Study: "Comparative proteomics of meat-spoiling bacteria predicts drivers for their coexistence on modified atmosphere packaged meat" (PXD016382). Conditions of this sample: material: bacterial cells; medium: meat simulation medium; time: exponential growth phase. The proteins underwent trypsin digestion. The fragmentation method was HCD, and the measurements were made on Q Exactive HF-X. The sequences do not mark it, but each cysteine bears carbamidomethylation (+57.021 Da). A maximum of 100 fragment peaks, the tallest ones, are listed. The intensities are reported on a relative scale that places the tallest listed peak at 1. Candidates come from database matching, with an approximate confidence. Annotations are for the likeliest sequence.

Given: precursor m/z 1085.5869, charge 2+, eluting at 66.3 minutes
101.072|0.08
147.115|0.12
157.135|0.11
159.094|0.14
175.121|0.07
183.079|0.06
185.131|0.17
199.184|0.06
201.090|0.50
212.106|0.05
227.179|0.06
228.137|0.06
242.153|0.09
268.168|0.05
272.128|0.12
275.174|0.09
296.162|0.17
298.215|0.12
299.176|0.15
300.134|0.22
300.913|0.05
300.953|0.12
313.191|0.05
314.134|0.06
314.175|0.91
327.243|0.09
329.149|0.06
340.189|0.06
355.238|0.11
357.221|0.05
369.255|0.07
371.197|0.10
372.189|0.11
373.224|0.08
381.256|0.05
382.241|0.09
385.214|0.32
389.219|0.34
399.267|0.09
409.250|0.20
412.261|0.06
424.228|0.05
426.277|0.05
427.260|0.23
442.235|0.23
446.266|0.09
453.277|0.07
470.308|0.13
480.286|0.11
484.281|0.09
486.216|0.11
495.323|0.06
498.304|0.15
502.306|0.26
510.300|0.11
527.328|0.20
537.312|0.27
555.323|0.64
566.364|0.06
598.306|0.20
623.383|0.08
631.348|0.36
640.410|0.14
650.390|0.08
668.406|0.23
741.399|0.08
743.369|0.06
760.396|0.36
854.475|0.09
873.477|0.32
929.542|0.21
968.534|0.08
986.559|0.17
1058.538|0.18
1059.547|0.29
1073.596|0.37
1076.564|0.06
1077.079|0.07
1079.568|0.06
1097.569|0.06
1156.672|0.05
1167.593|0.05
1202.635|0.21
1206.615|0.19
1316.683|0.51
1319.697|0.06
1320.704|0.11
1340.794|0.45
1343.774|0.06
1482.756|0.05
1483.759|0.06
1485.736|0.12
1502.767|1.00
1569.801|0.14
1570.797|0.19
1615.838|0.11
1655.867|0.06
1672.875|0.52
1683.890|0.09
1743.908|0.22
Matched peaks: 101.072 (Imm-Q) | 147.115 (y1) | 157.135 (internal AL-CO) | 159.094 (Imm-W) | 183.079 (b2-H2O) | 185.131 (internal AL) | 199.184 (internal LL-CO) | 201.090 (b2) | 227.179 (internal LL) | 228.137 (internal LN) | 242.153 (internal LAG) | 275.174 (y2) | 296.162 (b3-H2O) | 298.215 (internal ALL) | 314.175 (b3) | 355.238 (internal LLAG) | 369.255 (internal ALLA) | 372.189 (y3-NH3) | 389.219 (y3) | 399.267 (a4) | 409.250 (b4-H2O) | 427.260 (b4) | 480.286 (b5-H2O) | 498.304 (b5) | 502.306 (y4) | 527.328 (a6) | 537.312 (b6-H2O) | 555.323 (b6) | 631.348 (y5) | 640.410 (a7) | 650.390 (b7-H2O) | 668.406 (b7) | 743.369 (y6-NH3) | 760.396 (y6) | 873.477 (y7) | 968.534 (b9) | 986.559 (y8) | 1073.596 (y9) | 1077.079 (p-NH3(2+)) | 1079.568 (b10-H2O) | 1097.569 (b10) | 1167.593 (b11-NH3) | 1202.635 (y10) | 1316.683 (y11) | 1485.736 (y12-NH3) | 1502.767 (y12) | 1615.838 (y13) | 1672.875 (y14) | 1743.908 (y15)
Interpretation: EALLAGIWNESLLEELNQK (almost certain, 99%)
Elemental formula: C97H156N24O32; Calculated monoisotopic mass: 2169.1317 Da; Mass error: +12.7 ppm; Backbone bonds with an ion: 17 of 18; Taxon: Carnobacterium maltaromaticum; Observed mass: 2169.159 Da; Order not shown by the fragments: E1-A2
Probably mixed in: NGQWISYLFPYSIPYYR, charge 2, m/z 1084.05; its peaks: 175.121 (y1) | 300.134 (b3) | 486.216 (b4) | 598.306 (y4) | 1058.538 (y8) | 1206.615 (b10) | 1569.801 (b13)